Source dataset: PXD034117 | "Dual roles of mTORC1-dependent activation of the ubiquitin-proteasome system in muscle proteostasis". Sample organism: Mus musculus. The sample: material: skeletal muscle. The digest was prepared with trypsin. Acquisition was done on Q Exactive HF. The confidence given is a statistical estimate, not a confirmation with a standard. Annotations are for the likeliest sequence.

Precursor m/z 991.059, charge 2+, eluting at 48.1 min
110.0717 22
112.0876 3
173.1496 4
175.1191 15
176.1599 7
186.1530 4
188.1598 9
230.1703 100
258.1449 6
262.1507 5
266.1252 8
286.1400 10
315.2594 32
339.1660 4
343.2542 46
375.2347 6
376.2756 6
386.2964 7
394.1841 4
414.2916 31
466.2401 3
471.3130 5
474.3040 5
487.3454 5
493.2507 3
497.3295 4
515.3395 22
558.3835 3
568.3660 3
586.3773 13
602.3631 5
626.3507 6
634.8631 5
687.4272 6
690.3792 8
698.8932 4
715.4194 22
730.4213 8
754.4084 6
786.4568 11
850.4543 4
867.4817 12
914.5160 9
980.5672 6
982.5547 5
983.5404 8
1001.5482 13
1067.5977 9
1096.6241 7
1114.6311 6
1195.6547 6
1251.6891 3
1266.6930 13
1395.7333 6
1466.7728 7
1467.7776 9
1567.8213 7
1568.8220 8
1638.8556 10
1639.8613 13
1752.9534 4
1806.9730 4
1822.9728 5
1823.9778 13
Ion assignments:
| m/z | ion |
|---|---|
| 175.1191 | y1 |
| 262.1507 | y2 |
| 375.2347 | y3 |
| 474.3040 | y4 |
| 602.3631 | y5 |
| 730.4213 | y6 |
| 867.4817 | y7 |
| 980.5672 | y8 |
| 1067.5977 | y9 |
| 1195.6547 | y10 |
| 1266.6930 | y11 |
| 1395.7333 | y12 |
| 1466.7728 | y13 |
| 1567.8213 | y14 |
| 1638.8556 | y15 |
| 343.2542 | b1 |
| 414.2916 | b2 |
| 515.3395 | b3 |
| 586.3773 | b4 |
| 715.4194 | b5 |
| 786.4568 | b6 |
| 914.5160 | b7 |
| 1001.5482 | b8 |
| 1114.6311 | b9 |
| 1251.6891 | b10 |
| 626.3507 | b10^2 |
| 690.3792 | b11^2 |
| 754.4084 | b12^2 |
| 850.4543 | y7-NH3 |
| 497.3295 | b3-H2O |
| 568.3660 | b4-H2O |
| 983.5404 | b8-H2O |
| 1096.6241 | b9-H2O |
| 315.2594 | a1 |
| 386.2964 | a2 |
| 487.3454 | a3 |
| 558.3835 | a4 |
| 687.4272 | a5 |
| 266.1252 | int HQ |
| 394.1841 | int HQQ |
| 466.2401 | int QSLH |
| 493.2507 | int HQQV |
| 110.0717 | Imm-H |
| 112.0876 | Imm-R-NH3 |
| 230.1703 | intact tag |
| 1467.7776 | y13 13C |
| 1568.8220 | y14 13C |
| 1639.8613 | y15 13C |
Candidate peptides:
* [+229.1629]-LATAEAQSLHQQVLSR, 0.99
Modifications: a TMT 6/10/11-plex tag on the N-terminus; Elemental formula: C82[13C]4H146N25[15N]O27; Calculated mass: 1980.0955 Da; Share of listed intensity explained: 86%; Neutral mass: 1980.103 Da